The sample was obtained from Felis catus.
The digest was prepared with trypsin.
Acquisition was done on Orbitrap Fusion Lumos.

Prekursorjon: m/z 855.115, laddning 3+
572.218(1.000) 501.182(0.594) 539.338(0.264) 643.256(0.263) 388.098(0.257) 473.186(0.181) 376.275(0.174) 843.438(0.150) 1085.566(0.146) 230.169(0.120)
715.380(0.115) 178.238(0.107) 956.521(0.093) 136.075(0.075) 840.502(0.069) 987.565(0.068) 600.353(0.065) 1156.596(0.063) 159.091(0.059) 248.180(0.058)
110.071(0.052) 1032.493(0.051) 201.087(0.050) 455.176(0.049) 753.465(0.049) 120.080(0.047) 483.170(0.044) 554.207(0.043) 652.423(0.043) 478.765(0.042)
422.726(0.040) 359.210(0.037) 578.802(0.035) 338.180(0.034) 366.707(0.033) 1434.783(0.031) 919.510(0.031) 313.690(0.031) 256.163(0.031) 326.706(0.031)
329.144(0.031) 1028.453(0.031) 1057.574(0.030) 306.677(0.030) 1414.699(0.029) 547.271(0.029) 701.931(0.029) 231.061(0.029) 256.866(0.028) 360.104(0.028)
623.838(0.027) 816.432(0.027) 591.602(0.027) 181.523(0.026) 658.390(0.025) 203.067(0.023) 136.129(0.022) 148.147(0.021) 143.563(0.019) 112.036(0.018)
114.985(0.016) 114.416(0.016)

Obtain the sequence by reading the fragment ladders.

Converting the precursor at m/z 855.115 (3+) to neutral mass gives 2562.323 Da.

From the C-terminus, the y series, with water plus one proton (19.018) as its origin:
y1 376.275: +357.257 = K(+229.16)
y2 539.338: +163.063 = Y
y3 652.423: +113.085 = L/I
y4 753.465: +101.042 = T
y5 840.502: +87.037 = S
y6 987.565: +147.063 = F
From the final y ion to the full peptide (MH+): 1575.77 = a gap that this step does not resolve

The b series goes from the N-terminus, and its starting value is a proton (1.007):
b1 359.210: +358.203 = E with the terminal +229.16
b3 600.353: +241.143 = a gap consistent with L/I + Q
b4 715.380: +115.027 = D
b5 843.438: +128.058 = Q
b6 956.521: +113.083 = L/I
b7 1085.566: +129.045 = E
b8 1156.596: +71.030 = A

Given the precursor mass, the b ion at 1156.596 and the y ion at 987.565 break bonds that are 420.18 apart: a gap that this step does not resolve

These steps get as far as [+229.1629]-E<gap 241.143>DQLEA<gap 420.18>FSTLYK[+229.1629], leaving the gaps open. L is written for L/I.

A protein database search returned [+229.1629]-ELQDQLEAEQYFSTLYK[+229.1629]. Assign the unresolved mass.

Gap 241.143 -> LQ (241.143)
Gap 420.18 -> EQY (420.164)
Total: 2562.326 Da calculated, 2562.323 Da from the precursor.

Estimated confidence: confident
Fragment assignments: 539.34 = y2, 376.28 = y1, 843.44 = b5, 1085.57 = b7, 230.17 = intact tag, 715.38 = b4, 956.52 = b6, 136.08 = Imm-Y, 840.50 = y5, 987.57 = y6, 600.35 = b3, 1156.60 = b8, 753.47 = y4, 120.08 = Imm-F, 652.42 = y3, 359.21 = b1, 329.14 = AEQ internal, 1057.57 = a7